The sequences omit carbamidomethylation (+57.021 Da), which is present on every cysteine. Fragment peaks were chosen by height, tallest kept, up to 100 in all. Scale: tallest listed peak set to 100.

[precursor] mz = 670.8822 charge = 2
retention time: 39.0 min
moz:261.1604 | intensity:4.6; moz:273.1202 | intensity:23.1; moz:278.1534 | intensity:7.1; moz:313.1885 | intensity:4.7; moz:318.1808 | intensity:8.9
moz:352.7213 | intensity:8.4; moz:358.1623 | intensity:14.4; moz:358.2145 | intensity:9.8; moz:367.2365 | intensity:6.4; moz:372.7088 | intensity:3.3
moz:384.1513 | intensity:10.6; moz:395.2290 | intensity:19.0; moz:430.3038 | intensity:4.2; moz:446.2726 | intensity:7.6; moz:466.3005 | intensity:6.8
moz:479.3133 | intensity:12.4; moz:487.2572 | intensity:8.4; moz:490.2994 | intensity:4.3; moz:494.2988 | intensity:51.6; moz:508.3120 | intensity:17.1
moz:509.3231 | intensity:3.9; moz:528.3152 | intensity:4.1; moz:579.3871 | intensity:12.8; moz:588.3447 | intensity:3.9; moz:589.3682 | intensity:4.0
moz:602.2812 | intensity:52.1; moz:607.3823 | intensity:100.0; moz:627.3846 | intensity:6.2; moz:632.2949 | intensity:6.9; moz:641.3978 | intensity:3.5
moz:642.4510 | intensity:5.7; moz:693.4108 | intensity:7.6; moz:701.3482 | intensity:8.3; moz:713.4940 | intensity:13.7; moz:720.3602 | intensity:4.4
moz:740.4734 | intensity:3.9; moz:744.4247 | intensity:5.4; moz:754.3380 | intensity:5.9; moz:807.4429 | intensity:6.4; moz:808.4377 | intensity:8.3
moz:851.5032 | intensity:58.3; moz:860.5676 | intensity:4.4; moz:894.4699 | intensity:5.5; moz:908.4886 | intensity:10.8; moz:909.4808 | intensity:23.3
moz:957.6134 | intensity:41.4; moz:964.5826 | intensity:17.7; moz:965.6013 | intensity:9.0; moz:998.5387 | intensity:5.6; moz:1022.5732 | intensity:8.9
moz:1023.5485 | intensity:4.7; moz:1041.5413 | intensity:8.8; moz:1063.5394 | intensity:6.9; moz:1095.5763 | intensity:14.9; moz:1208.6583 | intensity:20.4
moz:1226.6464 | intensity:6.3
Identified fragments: 430.3038 y4, 642.4510 y6 +LV, 713.4940 y7 +A, 860.5676 y8 +F, 957.6134 y9 +P, 479.3133 y9 2+, 384.1513 b4
Interpretation: (pyro)-QSGQPFALVVLAK
Chance of being right: 90%
Runners-up: nothing close
Molecular formula: C63H101N15O17; Precursor mass error: -0.1 ppm; Cleavages seen: 5 of 12; Protein: Efflux transporter, HAE1 family, MFP subunit (MXAN_5031, Q1D2D7); Protein positions: 287-299; Observed mass: 1339.750 Da; Order not fixed by the main ion series: Q1-Q4, L8-V9, V10-K13

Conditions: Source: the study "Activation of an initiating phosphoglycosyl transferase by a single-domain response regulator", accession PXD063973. Sample organism: Myxococcus xanthus DK 1622. Recorded for this sample: strain: DK1622 background; material: cells. Digested with trypsin. Instrument: Orbitrap Exploris 480; fragmentation: HCD.